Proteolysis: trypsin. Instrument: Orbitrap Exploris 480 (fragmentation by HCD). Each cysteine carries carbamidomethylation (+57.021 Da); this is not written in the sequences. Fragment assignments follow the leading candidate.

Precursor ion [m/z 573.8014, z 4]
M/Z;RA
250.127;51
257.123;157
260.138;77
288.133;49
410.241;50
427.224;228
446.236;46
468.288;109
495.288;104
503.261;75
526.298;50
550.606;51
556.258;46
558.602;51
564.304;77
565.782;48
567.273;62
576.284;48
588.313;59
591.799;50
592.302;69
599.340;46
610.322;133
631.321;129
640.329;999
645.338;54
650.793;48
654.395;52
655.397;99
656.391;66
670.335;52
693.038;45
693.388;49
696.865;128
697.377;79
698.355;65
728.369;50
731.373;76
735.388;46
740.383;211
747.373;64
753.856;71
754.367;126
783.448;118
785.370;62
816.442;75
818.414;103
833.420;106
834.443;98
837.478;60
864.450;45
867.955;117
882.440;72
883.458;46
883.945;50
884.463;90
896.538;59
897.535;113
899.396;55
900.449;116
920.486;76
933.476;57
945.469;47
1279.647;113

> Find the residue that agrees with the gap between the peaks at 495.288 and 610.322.
They sit 115.034 apart, and that matches asparagine (N) with deamidation (residue mass 115.027).

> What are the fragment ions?
495.288 is y(4), 610.322 is y(5) +N(deam), 837.478 is y(7) +KV, 591.799 is y(10)^2+ +TED, 1279.647 is y(11) +P, 640.329 is y(11)^2+, 696.865 is y(12)^2+ +L, 740.383 is y(13)^2+ +S, 833.420 is y(14)^2+ +W, 883.945 is y(15)^2+ +T, 933.476 is y(16)^2+ +V, 257.123 is b(3) +GQA, 427.224 is b(5) +LG, 526.298 is b(6) +V, 900.449 is b(9) +TWS, 631.321 is y(11)-18^2+, 731.373 is y(13)-18^2+, 882.440 is b(9)-18, 260.138 is internal-TW-28, 288.133 is internal-TW, 670.335 is internal-PTEDKV, 592.302 is y(10)^2+ 13C

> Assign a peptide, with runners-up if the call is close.
GQALGVTWSLPTEDKVN(deam)GYKK - 98%

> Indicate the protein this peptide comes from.
ATP-dependent zinc metalloprotease FtsH (ftsH, Q1D491), residues 443 to 463.

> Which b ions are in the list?
b3, b5, b6 and b9.

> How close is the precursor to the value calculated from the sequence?
The mass error is -1.4 ppm, as the calculated m/z is 573.8022.

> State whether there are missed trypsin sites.
2, located after K15 and K20.